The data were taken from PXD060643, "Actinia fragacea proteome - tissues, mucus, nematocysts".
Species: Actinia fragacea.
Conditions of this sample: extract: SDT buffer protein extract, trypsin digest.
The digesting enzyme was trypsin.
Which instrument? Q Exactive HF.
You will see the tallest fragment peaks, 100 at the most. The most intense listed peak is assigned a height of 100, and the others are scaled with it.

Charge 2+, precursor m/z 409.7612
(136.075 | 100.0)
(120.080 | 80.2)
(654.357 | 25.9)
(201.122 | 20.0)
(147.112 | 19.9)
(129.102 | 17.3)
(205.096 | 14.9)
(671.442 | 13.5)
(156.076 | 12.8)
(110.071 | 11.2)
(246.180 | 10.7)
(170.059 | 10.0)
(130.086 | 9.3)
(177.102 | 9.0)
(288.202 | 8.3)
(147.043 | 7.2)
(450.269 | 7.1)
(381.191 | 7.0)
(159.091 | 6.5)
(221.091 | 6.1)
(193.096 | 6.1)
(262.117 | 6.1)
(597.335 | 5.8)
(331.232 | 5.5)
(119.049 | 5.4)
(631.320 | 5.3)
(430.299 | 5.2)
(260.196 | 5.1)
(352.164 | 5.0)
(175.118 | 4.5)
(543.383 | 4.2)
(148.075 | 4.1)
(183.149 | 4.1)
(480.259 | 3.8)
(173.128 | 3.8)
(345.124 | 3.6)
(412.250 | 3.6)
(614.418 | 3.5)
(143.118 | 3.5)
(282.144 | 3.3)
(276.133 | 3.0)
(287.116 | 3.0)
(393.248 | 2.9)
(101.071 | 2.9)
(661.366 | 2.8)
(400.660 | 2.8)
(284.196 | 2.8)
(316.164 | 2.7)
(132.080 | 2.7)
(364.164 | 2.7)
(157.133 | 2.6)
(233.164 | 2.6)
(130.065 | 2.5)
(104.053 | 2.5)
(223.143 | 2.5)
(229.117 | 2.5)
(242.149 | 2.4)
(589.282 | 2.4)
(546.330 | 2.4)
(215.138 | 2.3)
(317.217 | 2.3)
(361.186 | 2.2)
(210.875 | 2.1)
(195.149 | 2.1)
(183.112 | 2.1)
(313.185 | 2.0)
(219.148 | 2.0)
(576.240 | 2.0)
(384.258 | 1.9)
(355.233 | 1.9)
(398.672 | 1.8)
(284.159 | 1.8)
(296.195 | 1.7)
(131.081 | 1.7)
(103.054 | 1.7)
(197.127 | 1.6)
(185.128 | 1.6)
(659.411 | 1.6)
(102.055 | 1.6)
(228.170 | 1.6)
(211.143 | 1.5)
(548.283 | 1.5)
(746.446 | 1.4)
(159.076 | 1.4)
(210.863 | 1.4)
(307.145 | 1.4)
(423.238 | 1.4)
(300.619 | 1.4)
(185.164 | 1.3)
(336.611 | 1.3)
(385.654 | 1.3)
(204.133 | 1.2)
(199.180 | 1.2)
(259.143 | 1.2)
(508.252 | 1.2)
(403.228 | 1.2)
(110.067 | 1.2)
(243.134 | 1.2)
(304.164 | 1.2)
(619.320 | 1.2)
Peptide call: FGAIVALK
Posterior probability: 85%
Other candidates: none found
Elemental formula: C40H67N9O9
Calculated mass: 817.5062 Da
Precursor mass error: +2.0 ppm
Intensity explained: 33%
Observed mass: 817.508 Da
Stretches of unproven order: none
Peak assignments: F immonium = 120.080 | y1-H2O = 129.102 | y1-NH3 = 130.086 | y1 = 147.112 | a2 = 177.102 | b2 = 205.096 | int GAI = 242.149 | y2 = 260.196 | b3 = 276.133 | int AIV = 284.196 | y3 = 331.232 | int AIVA = 355.233 | y4 = 430.299 | y5 = 543.383 | y6 = 614.418 | y7 = 671.442